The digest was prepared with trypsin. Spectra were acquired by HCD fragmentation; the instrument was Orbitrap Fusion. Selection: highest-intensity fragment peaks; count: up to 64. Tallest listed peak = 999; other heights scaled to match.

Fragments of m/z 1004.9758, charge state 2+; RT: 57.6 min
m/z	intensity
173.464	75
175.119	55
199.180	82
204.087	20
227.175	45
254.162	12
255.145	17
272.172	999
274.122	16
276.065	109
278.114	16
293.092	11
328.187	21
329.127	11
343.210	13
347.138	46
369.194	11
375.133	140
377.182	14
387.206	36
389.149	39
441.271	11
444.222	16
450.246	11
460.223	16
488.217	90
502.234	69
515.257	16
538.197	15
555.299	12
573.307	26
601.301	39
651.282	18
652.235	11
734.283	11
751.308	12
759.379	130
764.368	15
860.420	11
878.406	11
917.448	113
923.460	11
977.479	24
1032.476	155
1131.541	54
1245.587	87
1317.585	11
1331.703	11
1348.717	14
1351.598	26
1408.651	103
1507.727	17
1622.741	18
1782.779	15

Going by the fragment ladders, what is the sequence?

For precursor m/z 1004.9758 and charge 2+: neutral mass 2007.937 Da.

The y series goes from the C-terminus, and its starting value is water plus a proton (19.018):
y1 175.119: +156.101 = R
y2 272.172: +97.053 = P
y4 444.222: +172.050 = possibly D + G (order not shown)
y5 515.257: +71.035 = A
y7 759.379: +244.122 = possibly F + P, or L/I + M (order not shown)
y8 860.420: +101.041 = T
y9 917.448: +57.028 = G
y10 1032.476: +115.028 = D
y11 1131.541: +99.065 = V
y12 1245.587: +114.046 = N
y13 1408.651: +163.064 = Y
y14 1507.727: +99.076 = V
y16 1782.779: +275.052 = possibly C(+57.02) + D (order not shown)
Mass difference, last y ion to MH+: 226.17 = a gap consistent with L/I + L/I

The b ions, taken from the N-terminus, build up from a proton (1.007):
b2 227.175: +226.168 = a gap consistent with L/I + L/I
b3 387.206: +160.031 = C(+57.02)
b4 502.234: +115.028 = D
b5 601.301: +99.067 = V
b6 764.368: +163.067 = Y
b7 878.406: +114.038 = N
b8 977.479: +99.073 = V
b(n) 1622.741: +645.262 = an open gap
Subtracting water and the last b ion from MH+: 368.19 = an open gap

Between the cleavages of b 1622.741 and y 444.222, by the precursor mass: 57.01 = G
Between the cleavages of b 1622.741 and y 272.172, by the precursor mass: 115.04 = D

Putting the steps together: {226.168}C[Carbamidomethyl]DVYNVDGT{244.122}AGDPR. This is not a full sequence.

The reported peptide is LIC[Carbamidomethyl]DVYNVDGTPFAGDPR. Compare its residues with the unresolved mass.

Gap 226.168 -> LI (226.168)
Gap 244.122 -> PF (244.121)
The whole peptide comes to 2007.936 Da, against 2007.937 measured.

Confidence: 99%
Interpreted peaks:
m/z 272.172: y2
m/z 1032.476: y10
m/z 375.133: internal C[Carbamidomethyl]DV
m/z 759.379: y7
m/z 917.448: y9
m/z 276.065: internal C[Carbamidomethyl]D
m/z 1408.651: y13
m/z 488.217: internal IC[Carbamidomethyl]DV
m/z 1245.587: y12
m/z 199.180: a2
m/z 502.234: b4
m/z 175.119: y1
m/z 1131.541: y11
m/z 227.175: b2
m/z 389.149: internal IC[Carbamidomethyl]D
m/z 601.301: b5
m/z 387.206: b3
m/z 573.307: a5
m/z 977.479: b8
m/z 1622.741: b15
m/z 1507.727: y14
m/z 255.145: y2-NH3
m/z 274.122: internal IC[Carbamidomethyl]
m/z 278.114: internal YN
m/z 444.222: y4
m/z 515.257: y5
m/z 1782.779: y16
m/z 538.197: internal C[Carbamidomethyl]DVY
m/z 764.368: b6
m/z 377.182: internal VYN
m/z 254.162: y2-H2O
m/z 860.420: y8
m/z 878.406: b7
m/z 369.194: b3-H2O